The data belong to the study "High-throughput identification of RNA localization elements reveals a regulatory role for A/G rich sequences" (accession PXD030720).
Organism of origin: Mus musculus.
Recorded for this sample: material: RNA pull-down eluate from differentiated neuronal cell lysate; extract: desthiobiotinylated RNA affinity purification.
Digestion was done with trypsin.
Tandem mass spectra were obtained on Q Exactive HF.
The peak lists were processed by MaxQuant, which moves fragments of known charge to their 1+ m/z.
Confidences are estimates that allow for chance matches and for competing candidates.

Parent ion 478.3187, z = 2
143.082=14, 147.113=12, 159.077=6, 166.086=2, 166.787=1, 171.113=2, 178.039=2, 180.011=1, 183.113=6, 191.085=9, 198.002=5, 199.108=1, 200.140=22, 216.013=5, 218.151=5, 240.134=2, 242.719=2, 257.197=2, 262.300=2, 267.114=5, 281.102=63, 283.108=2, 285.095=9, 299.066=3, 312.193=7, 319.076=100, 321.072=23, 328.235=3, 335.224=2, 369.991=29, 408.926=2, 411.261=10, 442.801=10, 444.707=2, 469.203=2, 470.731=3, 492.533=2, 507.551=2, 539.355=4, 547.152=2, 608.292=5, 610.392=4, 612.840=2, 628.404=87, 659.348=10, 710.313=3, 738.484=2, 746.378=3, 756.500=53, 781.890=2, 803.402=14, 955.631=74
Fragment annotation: y1 +K = 147.113, y2 +A = 218.151, y6 = 628.404, y7 +K = 756.500, y8++ +K = 442.801, b2 +AK = 200.140, b3 +K = 328.235, b7 = 738.484, y6-H2O = 610.392, b2-NH3 = 183.113, prec = 955.631, internal-PTL = 312.193, internal-PTLV = 411.261
Proposed sequence: AKKPTLVAK
Probability correct: 99%
Calculated mass: 954.6226 Da
Bond coverage: 5 of 8
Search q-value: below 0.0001
Protein match: Elongation factor 1-delta (Eef1d, P57776)
Protein positions: 187-195
Organism: Mus musculus
Stretches of unproven order: P4-V7